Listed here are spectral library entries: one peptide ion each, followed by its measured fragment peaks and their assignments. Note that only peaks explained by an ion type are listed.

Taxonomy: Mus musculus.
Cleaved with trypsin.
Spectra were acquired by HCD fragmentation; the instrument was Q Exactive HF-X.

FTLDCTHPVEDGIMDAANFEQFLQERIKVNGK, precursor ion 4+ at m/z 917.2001
1428.642 / 59 "b13"
1426.634 / 22 "b25^2+"
1315.559 / 96 "b12"
1258.547 / 14 "b11"
1204.603 / 15 "y21^2+"
1176.108 / 19 "y20^2+"
1173.566 / 25 "y31^3+"
1140.211 / 86 "y30^3+ 13C"
1139.883 / 33 "y30^3+"
1119.571 / 100 "y19^2+"
1111.059 / 27 "y19-NH3^2+"
1110.584 / 29 "y19-H2O^2+"
1102.524 / 40 "y29^3+ 13C"
1102.187 / 16 "y29^3+"
1054.052 / 98 "y18^2+"
1045.547 / 32 "y18-NH3^2+"
1014.483 / 16 "b9"
996.539 / 64 "y17^2+"
961.026 / 69 "y16^2+"
952.489 / 18 "y16-NH3^2+"
925.500 / 81 "y15^2+"
868.480 / 49 "y14^2+"
818.348 / 18 "b7"
794.944 / 37 "y13^2+"
730.427 / 20 "y12^2+"
658.280 / 16 "b12^2+"
417.245 / 21 "y4"
318.177 / 23 "y3"
Confidence in the match: very strong, 99%

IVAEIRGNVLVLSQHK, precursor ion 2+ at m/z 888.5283
1492.887 / 100 "b14"
1464.875 / 24 "a14"
1364.814 / 27 "b13"
1277.788 / 46 "b12"
1249.791 / 12 "a12"
1164.708 / 51 "b11"
1065.629 / 30 "b10"
952.550 / 23 "b9"
880.021 / 88 "parent-NH3^2+"
879.522 / 70 "parent-H2O^2+"
824.484 / 63 "y7"
815.469 / 24 "b15^2+"
782.450 / 11 "y14^2+"
711.415 / 13 "y6"
682.907 / 16 "b13^2+"
682.416 / 27 "b6"
612.347 / 31 "y5"
582.856 / 12 "b11^2+"
533.326 / 14 "b10^2+"
499.265 / 56 "y4"
476.782 / 13 "b9^2+"
412.229 / 14 "y3"
395.203 / 11 "y3-NH3"
394.219 / 12 "y3-H2O"
284.171 / 83 "y2"
266.161 / 43 "y2-H2O"
213.159 / 14 "b2"
185.165 / 13 "a2"
147.112 / 18 "y1"
129.102 / 35 "y1-H2O"
Confidence in the match: very strong, 99%